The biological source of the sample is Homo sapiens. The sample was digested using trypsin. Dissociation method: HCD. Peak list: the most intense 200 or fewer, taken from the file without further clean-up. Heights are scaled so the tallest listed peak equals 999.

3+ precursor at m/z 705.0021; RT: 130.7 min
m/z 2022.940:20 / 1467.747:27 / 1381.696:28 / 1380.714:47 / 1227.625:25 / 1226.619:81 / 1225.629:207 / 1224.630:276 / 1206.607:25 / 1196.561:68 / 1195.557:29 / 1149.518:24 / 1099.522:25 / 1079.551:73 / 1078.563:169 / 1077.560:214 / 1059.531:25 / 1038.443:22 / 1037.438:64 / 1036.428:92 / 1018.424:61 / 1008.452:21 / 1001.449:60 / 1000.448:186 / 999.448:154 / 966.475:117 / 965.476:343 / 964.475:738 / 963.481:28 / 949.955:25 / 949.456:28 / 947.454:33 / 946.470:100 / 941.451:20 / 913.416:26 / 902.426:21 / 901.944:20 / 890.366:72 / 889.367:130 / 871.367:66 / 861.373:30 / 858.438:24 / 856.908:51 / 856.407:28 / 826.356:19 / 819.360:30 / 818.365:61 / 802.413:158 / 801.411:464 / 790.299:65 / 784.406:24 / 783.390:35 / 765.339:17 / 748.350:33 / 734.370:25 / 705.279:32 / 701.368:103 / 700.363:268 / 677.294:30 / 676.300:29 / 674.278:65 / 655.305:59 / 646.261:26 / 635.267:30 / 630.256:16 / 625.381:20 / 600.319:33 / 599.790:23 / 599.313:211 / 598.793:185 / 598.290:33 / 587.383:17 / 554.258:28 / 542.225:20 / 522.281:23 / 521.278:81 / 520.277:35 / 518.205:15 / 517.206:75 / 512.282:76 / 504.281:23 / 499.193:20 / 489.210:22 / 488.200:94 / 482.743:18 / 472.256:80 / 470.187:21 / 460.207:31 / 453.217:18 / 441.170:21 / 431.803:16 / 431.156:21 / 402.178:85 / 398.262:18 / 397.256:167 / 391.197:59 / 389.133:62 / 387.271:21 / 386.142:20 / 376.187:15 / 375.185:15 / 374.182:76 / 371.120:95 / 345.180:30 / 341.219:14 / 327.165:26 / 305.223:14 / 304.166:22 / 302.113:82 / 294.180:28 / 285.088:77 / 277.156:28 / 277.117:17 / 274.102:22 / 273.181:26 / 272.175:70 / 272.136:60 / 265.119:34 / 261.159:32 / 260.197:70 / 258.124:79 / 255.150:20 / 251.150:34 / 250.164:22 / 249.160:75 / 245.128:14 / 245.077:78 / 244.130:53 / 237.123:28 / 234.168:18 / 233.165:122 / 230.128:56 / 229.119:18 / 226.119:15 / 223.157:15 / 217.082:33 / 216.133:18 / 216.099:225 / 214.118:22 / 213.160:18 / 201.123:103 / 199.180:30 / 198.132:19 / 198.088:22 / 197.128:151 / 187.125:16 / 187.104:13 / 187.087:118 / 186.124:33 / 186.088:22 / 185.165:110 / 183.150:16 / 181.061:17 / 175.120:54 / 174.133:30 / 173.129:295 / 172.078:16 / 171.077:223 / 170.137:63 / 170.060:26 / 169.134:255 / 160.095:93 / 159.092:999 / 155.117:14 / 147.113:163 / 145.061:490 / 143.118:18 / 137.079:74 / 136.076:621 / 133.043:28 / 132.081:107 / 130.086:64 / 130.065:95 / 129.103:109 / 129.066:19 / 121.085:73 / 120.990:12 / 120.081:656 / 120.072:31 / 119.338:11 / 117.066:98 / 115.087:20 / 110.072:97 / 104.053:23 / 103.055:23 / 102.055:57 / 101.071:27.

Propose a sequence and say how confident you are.
1. SGAWDESGVFIYTTSN(deam)HIK, 99%

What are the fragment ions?
y1 147.113
y2 260.197
y3 397.256
y4 512.282
y5 599.313
y6 700.363
y7 801.411
y8 964.475
y8++ 482.743
y9 1077.560
y10 1224.630
y12 1380.714
y13 1467.747
y13++ 734.370
y15++ 856.407
y16++ 949.456
b2 145.061
b3 216.099
b4 402.178
b5 517.206
b8 790.299
b9 889.367
b10 1036.428
b11 1149.518
y1-H2O 129.103
y1-NH3 130.086
y7-H2O 783.390
y8-H2O 946.470
y8-NH3 947.454
y10-H2O 1206.607
b3-H2O 198.088
b5-H2O 499.193
b9-H2O 871.367
b10-H2O 1018.424
a2 117.066
a4 374.182
a5 489.210
a9 861.373
int(GA-CO) 101.071
int(GA) 129.066
int(ES) 217.082
int(HI-CO) 223.157
int(SGV-H2O) 226.119
int(AW-CO) 230.128
int(FI-CO) 233.165
int(YT-CO) 237.123
int(SGV) 244.130
int(DE) 245.077
int(IY-CO) 249.160
int(HI) 251.150
int(AW) 258.124
int(FI) 261.159
int(YT) 265.119
int(ESG) 274.102
int(IY) 277.156
int(WD) 302.113
int(GVF) 304.166
int(DESG) 389.133
int(SGVF) 391.197
int(WDE) 431.156
int(TSN(deam)H) 441.170
Imm-E 102.055
Imm-H 110.072
Imm-F 120.081
Imm-Y 136.076
Imm-W 159.092
Imm-F M+1 121.085
Imm-Y M+1 137.079
Imm-W M+1 160.095
int(FI-CO) M+1 234.168
int(IY-CO) M+1 250.164
a4 M+1 375.185
y3 M+1 398.262
b5 M+1 518.205
y5 M+1 600.319
y6 M+1 701.368
y7 M+1 802.413
y15++ M+1 856.908
b9 M+1 890.366
y16++ M+1 949.955
y8 M+1 965.476
y8 M+2 966.475
b10 M+1 1037.438
b10 M+2 1038.443
y9 M+1 1078.563
y10 M+1 1225.629